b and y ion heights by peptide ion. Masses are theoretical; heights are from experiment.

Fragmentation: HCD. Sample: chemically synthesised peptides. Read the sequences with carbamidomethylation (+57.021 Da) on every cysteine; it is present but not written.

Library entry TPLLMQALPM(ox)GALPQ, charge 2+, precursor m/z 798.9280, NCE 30
-----
m/z 244.129 (100) = y2
m/z 868.496 (21) = b8
m/z 147.076 (17) = y1
m/z 755.412 (12) = b7
m/z 357.213 (10) = y3
m/z 1240.643 (5) = b12
m/z 684.375 (3) = b6
m/z 1353.727 (3) = b13
m/z 729.360 (2) = y7
m/z 312.192 (2) = b3
m/z 199.108 (2) = b2
m/z 556.316 (2) = b5
-----

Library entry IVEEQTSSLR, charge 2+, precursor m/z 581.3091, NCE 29
-----
m/z 949.458 (100) = y8
m/z 213.160 (34) = b2
m/z 820.416 (28) = y7
m/z 563.315 (21) = y5
m/z 691.373 (21) = y6
m/z 1048.527 (14) = y9
m/z 462.267 (13) = y4
m/z 342.202 (7) = b3
m/z 375.235 (5) = y3
m/z 175.119 (4) = y1
m/z 524.767 (3) = y9(2+)
m/z 471.245 (3) = b4
m/z 475.233 (2) = y8(2+)
m/z 288.203 (2) = y2
m/z 599.304 (1) = b5
m/z 346.190 (1) = y6(2+)
m/z 700.351 (1) = b6
m/z 410.712 (1) = y7(2+)
-----

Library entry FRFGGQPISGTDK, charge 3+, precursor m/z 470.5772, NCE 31
-----
m/z 507.241 (100) = y5
m/z 693.347 (84) = b6
m/z 717.378 (53) = y7
m/z 359.193 (34) = y7(2+)
m/z 565.288 (30) = b5
m/z 620.325 (22) = y6
m/z 420.209 (16) = y4
m/z 147.113 (11) = y1
m/z 262.140 (10) = y2
m/z 347.177 (10) = b6(2+)
m/z 304.177 (8) = b2
m/z 395.703 (8) = b7(2+)
m/z 363.187 (7) = y3
m/z 283.148 (3) = b5(2+)
m/z 452.245 (1) = b8(2+)
m/z 451.245 (1) = b3
m/z 254.124 (1) = y5(2+)
m/z 553.777 (1) = y11(2+)
m/z 631.828 (1) = y12(2+)
-----

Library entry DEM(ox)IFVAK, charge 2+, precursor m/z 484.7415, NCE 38
-----
m/z 218.150 (100) = y2
m/z 147.113 (62) = y1
m/z 464.287 (55) = y4
m/z 392.112 (46) = b3
m/z 317.218 (43) = y3
m/z 245.077 (36) = b2
m/z 577.371 (25) = y5
m/z 724.406 (9) = y6
m/z 505.196 (5) = b4
m/z 427.228 (2) = y7(2+)
-----

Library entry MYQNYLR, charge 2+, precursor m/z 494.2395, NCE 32
-----
m/z 693.368 (100) = y5
m/z 856.431 (54) = y6
m/z 565.309 (45) = y4
m/z 175.119 (20) = y1
m/z 451.266 (11) = y3
m/z 288.203 (8) = y2
m/z 295.111 (7) = b2
m/z 428.719 (2) = y6(2+)
m/z 423.170 (1) = b3
m/z 347.188 (1) = y5(2+)
-----

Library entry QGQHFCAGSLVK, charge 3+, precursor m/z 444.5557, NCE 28
-----
m/z 147.113 (100) = y1
m/z 503.319 (58) = y5
m/z 574.356 (53) = y6
m/z 598.273 (36) = b5
m/z 246.181 (31) = y2
m/z 734.387 (27) = y7
m/z 446.297 (14) = y4
m/z 509.761 (11) = y9(2+)
m/z 299.640 (8) = b5(2+)
-----

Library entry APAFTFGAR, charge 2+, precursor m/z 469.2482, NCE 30
-----
m/z 769.399 (100) = y7
m/z 698.362 (80) = y6
m/z 433.730 (70) = y8(2+)
m/z 169.097 (54) = b2
m/z 551.294 (50) = y5
m/z 450.246 (20) = y4
m/z 240.134 (18) = b3
m/z 866.452 (11) = y8
m/z 303.178 (8) = y3
m/z 175.119 (5) = y1
m/z 387.203 (3) = b4
m/z 246.156 (1) = y2
m/z 349.685 (1) = y6(2+)
m/z 488.250 (1) = b5
-----

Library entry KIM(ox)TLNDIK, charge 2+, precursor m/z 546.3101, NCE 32
-----
m/z 260.197 (100) = y2
m/z 832.423 (73) = b7
m/z 147.113 (56) = y1
m/z 850.434 (28) = y7
m/z 242.186 (15) = b2
m/z 963.518 (15) = y8
m/z 703.398 (12) = y6
m/z 945.507 (11) = b8
m/z 603.353 (9) = b5
m/z 389.222 (8) = b3
m/z 489.267 (6) = y4
m/z 375.224 (6) = y3
m/z 717.396 (5) = b6
m/z 416.715 (4) = b7(2+)
m/z 490.269 (4) = b4
m/z 602.351 (4) = y5
m/z 482.263 (3) = y8(2+)
m/z 473.257 (2) = b8(2+)
m/z 359.202 (1) = b6(2+)
m/z 425.721 (1) = y7(2+)
m/z 302.180 (1) = b5(2+)
-----